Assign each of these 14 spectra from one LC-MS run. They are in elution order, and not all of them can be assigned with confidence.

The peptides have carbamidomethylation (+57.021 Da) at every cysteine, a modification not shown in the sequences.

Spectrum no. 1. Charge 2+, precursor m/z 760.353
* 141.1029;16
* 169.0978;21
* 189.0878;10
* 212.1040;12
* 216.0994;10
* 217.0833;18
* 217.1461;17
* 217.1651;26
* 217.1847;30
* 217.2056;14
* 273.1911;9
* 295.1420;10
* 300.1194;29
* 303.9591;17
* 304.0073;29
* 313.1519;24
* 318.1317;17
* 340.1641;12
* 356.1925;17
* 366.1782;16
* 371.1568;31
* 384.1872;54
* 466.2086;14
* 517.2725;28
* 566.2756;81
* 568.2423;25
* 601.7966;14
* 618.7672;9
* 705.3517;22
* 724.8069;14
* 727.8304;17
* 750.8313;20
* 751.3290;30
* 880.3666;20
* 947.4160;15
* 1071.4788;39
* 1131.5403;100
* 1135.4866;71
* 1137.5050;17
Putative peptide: SETAPSNQSTPASSR, 0.90
What each peak is: a2 = 189.0878, b2 = 217.0833, b3-H2O = 300.1194, b3 = 318.1317, b4-H2O = 371.1568, y5 = 517.2725, y11²⁺ = 566.2756, y12²⁺ = 601.7966, y7 = 705.3517, y11 = 1131.5403

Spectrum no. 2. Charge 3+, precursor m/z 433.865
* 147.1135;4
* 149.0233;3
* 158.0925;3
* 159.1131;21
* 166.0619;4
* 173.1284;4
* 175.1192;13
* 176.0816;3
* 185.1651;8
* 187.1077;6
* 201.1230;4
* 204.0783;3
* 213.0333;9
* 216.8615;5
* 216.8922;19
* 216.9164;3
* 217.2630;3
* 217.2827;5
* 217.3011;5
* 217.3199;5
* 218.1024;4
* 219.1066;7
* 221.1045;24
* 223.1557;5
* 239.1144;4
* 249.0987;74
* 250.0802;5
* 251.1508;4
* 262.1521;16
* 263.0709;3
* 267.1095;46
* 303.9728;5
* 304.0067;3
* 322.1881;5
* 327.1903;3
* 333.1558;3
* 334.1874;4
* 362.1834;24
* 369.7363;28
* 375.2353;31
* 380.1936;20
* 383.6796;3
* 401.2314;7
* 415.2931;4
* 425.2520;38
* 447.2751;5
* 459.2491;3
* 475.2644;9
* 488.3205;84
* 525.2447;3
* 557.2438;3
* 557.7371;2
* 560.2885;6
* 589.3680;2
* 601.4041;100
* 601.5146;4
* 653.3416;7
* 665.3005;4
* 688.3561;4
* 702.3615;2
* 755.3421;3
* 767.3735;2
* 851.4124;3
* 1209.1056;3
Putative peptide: SVM(+15.99)DYQTHFR, 0.90
What each peak is: y1-NH3 = 158.0925, a2 = 159.1131, y1 = 175.1192, b2 = 187.1077, y2 = 322.1881, y3 = 459.2491, y8-CH4SO²⁺ = 525.2447, y8²⁺ = 557.2438, y4 = 560.2885, y5 = 688.3561, y6 = 851.4124

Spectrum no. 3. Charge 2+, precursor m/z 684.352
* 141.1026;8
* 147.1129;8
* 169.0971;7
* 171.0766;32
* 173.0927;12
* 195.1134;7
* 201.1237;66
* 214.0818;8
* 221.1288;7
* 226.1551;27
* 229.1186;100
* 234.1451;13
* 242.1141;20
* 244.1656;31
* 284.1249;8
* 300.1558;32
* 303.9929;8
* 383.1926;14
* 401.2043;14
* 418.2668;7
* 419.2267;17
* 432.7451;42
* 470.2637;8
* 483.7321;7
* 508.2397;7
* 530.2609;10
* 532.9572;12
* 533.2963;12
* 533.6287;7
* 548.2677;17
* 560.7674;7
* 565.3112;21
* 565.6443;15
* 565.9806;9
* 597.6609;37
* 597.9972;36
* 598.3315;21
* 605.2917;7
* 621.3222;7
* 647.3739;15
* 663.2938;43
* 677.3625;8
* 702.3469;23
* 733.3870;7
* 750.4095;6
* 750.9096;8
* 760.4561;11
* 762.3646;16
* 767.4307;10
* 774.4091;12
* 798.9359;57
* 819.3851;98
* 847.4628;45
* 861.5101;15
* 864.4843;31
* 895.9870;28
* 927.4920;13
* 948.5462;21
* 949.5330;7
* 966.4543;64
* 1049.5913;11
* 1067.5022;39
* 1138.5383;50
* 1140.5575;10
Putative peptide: GSSSTSTLTQAISK, 0.90
What each peak is: y1 = 147.1129, b3-H2O = 214.0818, y2 = 234.1451, y4 = 418.2668, y6 = 647.3739, y7 = 760.4561, y8 = 861.5101, y9 = 948.5462, y10 = 1049.5913

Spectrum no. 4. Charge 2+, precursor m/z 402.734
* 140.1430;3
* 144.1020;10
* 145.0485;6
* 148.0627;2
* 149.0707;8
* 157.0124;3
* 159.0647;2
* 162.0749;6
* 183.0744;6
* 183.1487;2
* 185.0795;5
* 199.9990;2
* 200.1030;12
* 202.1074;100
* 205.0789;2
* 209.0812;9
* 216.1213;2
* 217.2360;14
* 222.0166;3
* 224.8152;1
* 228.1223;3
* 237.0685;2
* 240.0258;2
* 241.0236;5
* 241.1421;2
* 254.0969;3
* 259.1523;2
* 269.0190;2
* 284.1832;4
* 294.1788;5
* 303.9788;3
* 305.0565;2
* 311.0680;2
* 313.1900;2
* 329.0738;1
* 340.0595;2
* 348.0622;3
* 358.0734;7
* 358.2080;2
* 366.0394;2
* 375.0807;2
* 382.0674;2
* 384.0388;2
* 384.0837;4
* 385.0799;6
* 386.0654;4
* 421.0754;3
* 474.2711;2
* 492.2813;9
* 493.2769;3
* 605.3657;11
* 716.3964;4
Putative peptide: AQLPTFK, 0.90
What each peak is: b2-NH3 = 183.0744, b2 = 200.1030, y2 = 294.1788, b3 = 313.1900, y6-H2O²⁺ = 358.2080, y4-H2O = 474.2711, y4 = 492.2813, b5-H2O = 493.2769, y5 = 605.3657, y6-NH3 = 716.3964

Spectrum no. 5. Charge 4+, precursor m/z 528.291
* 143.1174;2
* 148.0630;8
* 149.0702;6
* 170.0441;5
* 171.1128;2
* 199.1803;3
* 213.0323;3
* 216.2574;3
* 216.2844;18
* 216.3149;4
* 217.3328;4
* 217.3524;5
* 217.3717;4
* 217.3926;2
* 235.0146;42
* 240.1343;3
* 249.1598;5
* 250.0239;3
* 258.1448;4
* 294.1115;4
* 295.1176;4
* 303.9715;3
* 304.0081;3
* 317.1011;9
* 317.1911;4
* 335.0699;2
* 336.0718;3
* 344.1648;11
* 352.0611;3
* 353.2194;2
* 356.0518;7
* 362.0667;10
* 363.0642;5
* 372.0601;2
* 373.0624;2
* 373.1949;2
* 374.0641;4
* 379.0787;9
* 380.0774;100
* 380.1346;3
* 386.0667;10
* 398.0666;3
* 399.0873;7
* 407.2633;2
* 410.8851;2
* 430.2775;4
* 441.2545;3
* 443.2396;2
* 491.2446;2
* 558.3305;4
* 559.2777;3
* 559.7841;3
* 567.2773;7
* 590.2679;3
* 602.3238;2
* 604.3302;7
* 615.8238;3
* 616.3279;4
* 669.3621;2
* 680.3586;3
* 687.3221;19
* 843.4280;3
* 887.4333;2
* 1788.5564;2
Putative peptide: DHVHLQLHHLPPQQLAAR, 0.90
What each peak is: y3 = 317.1911, b9³⁺ = 373.1949, b10³⁺ = 410.8851, y4 = 430.2775, b11³⁺ = 443.2396, y5 = 558.3305, b9²⁺ = 559.2777, b9²⁺ M+1 = 559.7841, b10²⁺ = 615.8238, b10²⁺ M+1 = 616.3279, y6-NH3 = 669.3621, b7 = 843.4280

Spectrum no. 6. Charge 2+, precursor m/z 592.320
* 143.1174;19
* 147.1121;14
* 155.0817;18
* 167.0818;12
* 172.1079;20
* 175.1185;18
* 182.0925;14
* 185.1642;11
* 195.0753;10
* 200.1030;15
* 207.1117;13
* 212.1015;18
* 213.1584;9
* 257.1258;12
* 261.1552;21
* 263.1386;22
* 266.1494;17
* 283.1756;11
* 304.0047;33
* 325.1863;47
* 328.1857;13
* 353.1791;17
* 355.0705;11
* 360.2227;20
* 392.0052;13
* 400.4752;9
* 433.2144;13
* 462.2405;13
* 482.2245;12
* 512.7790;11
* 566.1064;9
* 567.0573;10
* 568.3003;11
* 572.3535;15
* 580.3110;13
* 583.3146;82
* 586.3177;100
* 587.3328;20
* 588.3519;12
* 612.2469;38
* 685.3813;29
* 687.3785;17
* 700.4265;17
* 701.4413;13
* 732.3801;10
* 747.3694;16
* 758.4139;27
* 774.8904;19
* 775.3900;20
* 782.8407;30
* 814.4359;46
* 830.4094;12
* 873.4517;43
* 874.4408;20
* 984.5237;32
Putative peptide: QAGIEVPEVGGK, 0.99
What each peak is: y1 = 147.1121, a2 = 172.1079, b2-H2O = 182.0925, b2 = 200.1030, b3 = 257.1258, y3 = 261.1552, b4-NH3 = 353.1791, y4 = 360.2227, b5-NH3 = 482.2245, y6-H2O = 568.3003, b6-H2O = 580.3110, prec-H2O²⁺ = 583.3146, y6 = 586.3177, y7 = 685.3813, y8 = 814.4359, y10 = 984.5237

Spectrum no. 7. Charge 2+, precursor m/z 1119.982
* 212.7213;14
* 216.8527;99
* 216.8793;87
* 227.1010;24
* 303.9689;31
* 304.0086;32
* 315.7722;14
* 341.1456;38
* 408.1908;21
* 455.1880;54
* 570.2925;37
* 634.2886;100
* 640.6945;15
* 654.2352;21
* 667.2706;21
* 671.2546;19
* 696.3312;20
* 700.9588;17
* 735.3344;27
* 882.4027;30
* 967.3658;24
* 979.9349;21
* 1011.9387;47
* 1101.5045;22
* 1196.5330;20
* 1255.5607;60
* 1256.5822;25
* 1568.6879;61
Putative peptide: DTPENNPDTPFEFTPENM(+15.99)K, 0.90
What each peak is: int(PE) = 227.1010, int(PEN) = 341.1456, y3 = 408.1908, int(PENN) = 455.1880, y5 = 634.2886, b6-NH3 = 654.2352, int(PENNPD) = 667.2706, b6 = 671.2546, y6 = 735.3344, y7 = 882.4027, b9-NH3 = 967.3658, y17-CH4SO²⁺ = 979.9349, y17²⁺ = 1011.9387, y10 = 1255.5607, y13 = 1568.6879

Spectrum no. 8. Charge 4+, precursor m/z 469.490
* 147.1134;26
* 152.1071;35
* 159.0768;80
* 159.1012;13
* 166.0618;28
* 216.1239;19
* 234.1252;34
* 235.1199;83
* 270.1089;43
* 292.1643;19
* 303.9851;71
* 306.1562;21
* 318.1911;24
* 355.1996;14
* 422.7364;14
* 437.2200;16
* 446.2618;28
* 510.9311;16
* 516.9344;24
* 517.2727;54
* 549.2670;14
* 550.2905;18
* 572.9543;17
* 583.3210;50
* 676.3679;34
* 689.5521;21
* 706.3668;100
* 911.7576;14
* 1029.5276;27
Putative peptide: SAAPHPGDIGEFIHEGLK, 0.90
What each peak is: y1 = 147.1134, b2 = 159.0768, int(PGD) = 270.1089, y5²⁺ = 292.1643, int(APH) = 306.1562, y4 = 446.2618, y14³⁺ = 516.9344, y5 = 583.3210, y13²⁺ = 706.3668

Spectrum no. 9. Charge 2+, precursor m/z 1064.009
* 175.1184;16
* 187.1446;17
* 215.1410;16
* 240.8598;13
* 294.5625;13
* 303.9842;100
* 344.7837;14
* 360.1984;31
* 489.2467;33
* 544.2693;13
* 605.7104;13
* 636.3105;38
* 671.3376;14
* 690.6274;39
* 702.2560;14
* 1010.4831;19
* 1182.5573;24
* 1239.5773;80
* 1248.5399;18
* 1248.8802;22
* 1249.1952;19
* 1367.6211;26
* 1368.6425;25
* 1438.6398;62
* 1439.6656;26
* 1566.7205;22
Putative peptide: TISASTQAQGGDFNLFEGQR, 0.90
What each peak is: y1 = 175.1184, a2 = 187.1446, b2 = 215.1410, y3 = 360.1984, y4 = 489.2467, y5 = 636.3105, b7-H2O = 671.3376, y10 = 1182.5573, y11 = 1239.5773, y12 = 1367.6211, y14 = 1566.7205

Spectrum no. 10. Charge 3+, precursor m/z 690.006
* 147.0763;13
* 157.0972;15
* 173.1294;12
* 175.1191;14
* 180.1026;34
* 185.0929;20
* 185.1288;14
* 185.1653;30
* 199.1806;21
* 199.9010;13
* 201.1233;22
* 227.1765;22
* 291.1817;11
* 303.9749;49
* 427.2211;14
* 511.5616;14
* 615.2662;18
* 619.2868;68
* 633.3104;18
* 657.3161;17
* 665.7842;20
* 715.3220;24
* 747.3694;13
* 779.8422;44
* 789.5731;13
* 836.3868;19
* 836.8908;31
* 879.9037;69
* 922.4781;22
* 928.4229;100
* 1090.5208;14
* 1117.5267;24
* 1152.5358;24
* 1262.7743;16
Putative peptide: VLPSLEVTMGYERDESSR, 0.90
What each peak is: y1 = 175.1191, a2 = 185.1653, int(PSLE) = 427.2211, y10²⁺ = 615.2662, y16³⁺ = 619.2868, y11²⁺ = 665.7842, y12²⁺ = 715.3220, y13²⁺ = 779.8422, y14²⁺ = 836.3868, y14²⁺ M+1 = 836.8908, y15²⁺ = 879.9037, y16²⁺ = 928.4229

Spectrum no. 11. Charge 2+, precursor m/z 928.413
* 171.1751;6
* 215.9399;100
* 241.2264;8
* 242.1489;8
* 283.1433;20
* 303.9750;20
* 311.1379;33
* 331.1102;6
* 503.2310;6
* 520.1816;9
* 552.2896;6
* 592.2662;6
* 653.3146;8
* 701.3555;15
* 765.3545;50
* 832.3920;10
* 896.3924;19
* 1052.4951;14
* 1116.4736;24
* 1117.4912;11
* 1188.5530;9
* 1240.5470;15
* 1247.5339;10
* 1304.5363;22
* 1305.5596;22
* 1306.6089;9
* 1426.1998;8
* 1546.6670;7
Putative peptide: YFIQGMGYMPSASM(+15.99)TR, 0.90
What each peak is: a2 = 283.1433, b2 = 311.1379, y7-CH4SO = 701.3555, y7 = 765.3545, y8-CH4SO = 832.3920, y8 = 896.3924, y10 = 1116.4736, y12-CH4SO = 1240.5470, y12 = 1304.5363

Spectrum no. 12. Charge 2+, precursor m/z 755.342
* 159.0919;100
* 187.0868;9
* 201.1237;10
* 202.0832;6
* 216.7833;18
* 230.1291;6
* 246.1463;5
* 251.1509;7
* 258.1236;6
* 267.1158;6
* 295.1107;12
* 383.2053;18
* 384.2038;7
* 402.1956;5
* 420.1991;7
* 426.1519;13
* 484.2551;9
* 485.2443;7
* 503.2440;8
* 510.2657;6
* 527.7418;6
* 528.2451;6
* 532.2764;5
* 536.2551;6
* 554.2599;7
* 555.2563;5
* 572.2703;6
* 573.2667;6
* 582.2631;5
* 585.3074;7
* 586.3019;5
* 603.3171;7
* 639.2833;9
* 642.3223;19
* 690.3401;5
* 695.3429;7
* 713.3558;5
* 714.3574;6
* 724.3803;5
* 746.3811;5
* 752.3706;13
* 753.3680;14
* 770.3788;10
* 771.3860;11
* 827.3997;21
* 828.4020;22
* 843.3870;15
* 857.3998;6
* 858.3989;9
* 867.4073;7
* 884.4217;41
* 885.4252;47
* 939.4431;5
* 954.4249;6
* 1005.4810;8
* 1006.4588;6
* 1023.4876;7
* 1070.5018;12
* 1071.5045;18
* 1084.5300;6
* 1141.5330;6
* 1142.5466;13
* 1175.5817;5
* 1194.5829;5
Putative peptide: M(+15.99)FMIQPSSFYDK, 0.80; MFM(+15.99)IQPSSFYDK, 0.10
The site of the modification is ambiguous.
What each peak is under the best match: a2 = 267.1158, b2 = 295.1107, b3 = 426.1519, y4-H2O = 554.2599, y4 = 572.2703, y7 = 843.3870, y8-NH3 = 954.4249, y9 = 1084.5300

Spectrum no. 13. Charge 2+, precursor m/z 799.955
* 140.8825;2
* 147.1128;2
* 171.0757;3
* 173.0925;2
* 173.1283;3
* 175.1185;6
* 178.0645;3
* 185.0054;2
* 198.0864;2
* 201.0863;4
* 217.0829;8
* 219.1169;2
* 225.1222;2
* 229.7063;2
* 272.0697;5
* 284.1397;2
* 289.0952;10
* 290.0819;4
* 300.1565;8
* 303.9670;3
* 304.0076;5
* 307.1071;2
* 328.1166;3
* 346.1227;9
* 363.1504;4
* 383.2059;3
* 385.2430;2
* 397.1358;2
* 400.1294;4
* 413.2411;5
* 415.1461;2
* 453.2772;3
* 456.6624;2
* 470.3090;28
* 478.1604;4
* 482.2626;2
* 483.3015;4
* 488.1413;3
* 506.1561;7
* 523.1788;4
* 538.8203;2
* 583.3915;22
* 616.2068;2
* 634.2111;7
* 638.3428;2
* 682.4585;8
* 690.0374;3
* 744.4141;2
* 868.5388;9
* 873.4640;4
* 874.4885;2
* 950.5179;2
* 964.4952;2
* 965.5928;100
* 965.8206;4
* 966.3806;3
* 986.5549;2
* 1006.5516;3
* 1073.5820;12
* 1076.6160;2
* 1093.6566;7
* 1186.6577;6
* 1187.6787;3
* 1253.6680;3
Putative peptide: AEVLISIEANEAIVK, 0.90
What each peak is: y1 = 147.1128, a2 = 173.0925, b2 = 201.0863, b3 = 300.1565, a4 = 385.2430, b4 = 413.2411, y7 = 744.4141, y8 = 873.4640, y9 = 986.5549, y10 = 1073.5820, y11 = 1186.6577
Likely interfering peptide: TDECQPWVLPVVR (2+), giving y1 = 175.1185, b2 = 217.0829, b3 = 346.1227, y4 = 470.3090, b4 = 506.1561, y5 = 583.3915, b5 = 634.2111, y6 = 682.4585, y7 = 868.5388, y8 = 965.5928, y9 = 1093.6566

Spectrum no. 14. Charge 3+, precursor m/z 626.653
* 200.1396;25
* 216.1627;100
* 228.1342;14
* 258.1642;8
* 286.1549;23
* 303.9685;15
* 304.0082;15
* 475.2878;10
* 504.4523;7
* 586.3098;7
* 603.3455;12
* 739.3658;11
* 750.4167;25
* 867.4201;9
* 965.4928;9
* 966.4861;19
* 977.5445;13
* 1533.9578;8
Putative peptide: NLMAEENVNIFQSLQK, 0.90
What each peak is: a2 = 200.1396, b2 = 228.1342, y4 = 475.2878, y5 = 603.3455, y6 = 750.4167, y8 = 977.5445

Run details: The biological source of the sample is Danio rerio. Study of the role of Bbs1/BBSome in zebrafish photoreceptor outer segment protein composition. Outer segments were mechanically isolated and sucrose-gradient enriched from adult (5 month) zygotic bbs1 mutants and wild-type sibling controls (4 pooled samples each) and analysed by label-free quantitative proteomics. Sample conditions: material: photoreceptor outer segments (retina); genotype: bbs1 knockout; time: adult, 5 months; extract: sucrose gradient enriched outer segments. Protein digestion was performed with trypsin. Instrument: Q Exactive HF, HCD.